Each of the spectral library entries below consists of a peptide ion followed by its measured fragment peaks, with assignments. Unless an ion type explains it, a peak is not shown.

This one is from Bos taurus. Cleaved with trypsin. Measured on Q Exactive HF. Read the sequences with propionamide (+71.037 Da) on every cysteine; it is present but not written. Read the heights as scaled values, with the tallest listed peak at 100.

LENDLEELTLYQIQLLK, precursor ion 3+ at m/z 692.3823
(905.543;100) = y7
(614.424;51) = y5
(215.139;41) = a2
(742.483;40) = y6
(1018.635;35) = y8
(147.113;33) = y1
(243.133;33) = b2
(292.129;27) = internal YQ
(373.281;26) = y3
(843.367;26) = b7
(187.144;26) = y3++
(1039.492;23) = b9-H2O
(472.203;23) = b4
(501.342;21) = y4
(1119.677;21) = y9
(260.197;19) = y2
(242.151;18) = internal QI
(714.331;16) = b6
(405.211;15) = internal LYQ
(826.348;15) = b7-NH3
(725.452;14) = y6-NH3
(355.233;12) = internal IQL
(372.177;10) = internal LEE
(585.288;10) = b5
(453.276;10) = y7++
Probability correct: 0.99